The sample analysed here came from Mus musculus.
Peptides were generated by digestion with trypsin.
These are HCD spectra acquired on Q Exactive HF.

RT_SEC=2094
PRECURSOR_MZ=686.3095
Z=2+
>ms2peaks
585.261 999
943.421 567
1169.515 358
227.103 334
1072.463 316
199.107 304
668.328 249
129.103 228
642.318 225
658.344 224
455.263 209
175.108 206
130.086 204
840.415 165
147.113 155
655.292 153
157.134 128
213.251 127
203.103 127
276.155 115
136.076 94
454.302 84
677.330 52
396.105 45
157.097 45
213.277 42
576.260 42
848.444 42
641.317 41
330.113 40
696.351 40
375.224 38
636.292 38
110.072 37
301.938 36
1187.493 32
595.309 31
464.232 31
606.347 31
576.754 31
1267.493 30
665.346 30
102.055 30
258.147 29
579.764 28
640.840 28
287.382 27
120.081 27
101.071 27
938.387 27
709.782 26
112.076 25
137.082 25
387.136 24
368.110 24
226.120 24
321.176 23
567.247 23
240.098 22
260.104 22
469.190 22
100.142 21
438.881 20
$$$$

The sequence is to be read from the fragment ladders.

Neutral mass 1370.604 Da (precursor m/z 686.3095, 2+).

From a start of water plus a proton (19.018), the y ions read from the C-terminal end:
y1 147.113: +128.095 = K
y2 276.155: +129.042 = E
y3 375.224: +99.069 = V
y5 595.309: +220.085 = possibly G + Y
y6 696.351: +101.042 = T
y8 840.415: +144.064 = possibly G + S
y9 943.421: +103.006 = C
y10 1072.463: +129.042 = E
y11 1169.515: +97.052 = P
What remains between the final y ion and the whole peptide (MH+)? 202.10 = possibly A + M, or C + V, or T + T

So far the sequence reads (202.10 Da)PEC(144.064 Da)T(220.085 Da)VEK, with masses in place of the unread parts.

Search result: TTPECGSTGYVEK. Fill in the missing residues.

TT accounts for the 202.10 gap (calc. 202.095).
GS accounts for the 144.064 gap (calc. 144.053).
GY accounts for the 220.085 gap (calc. 220.085).
The peptide's calculated mass is 1370.602 Da.

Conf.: confident, 99%
Labelled peaks: {"Imm-E": 102.055, "y(1)-H2O": 129.103, "y(1)-NH3": 130.086, "Imm-Y": 136.076, "y(1)": 147.113, "a(2)": 175.108, "internal TP": 199.107, "b(2)": 203.103, "internal PE": 227.103, "y(2)-H2O": 258.147, "y(2)": 276.155, "internal PEC": 330.113, "y(3)": 375.224, "internal PECG": 387.136, "y(11)-H2O++": 576.260, "y(11)-NH3++": 576.754, "y(11)++": 585.261, "y(5)": 595.309, "y(6)": 696.351, "y(8)": 840.415, "y(9)": 943.421, "y(10)": 1072.463, "y(11)": 1169.515}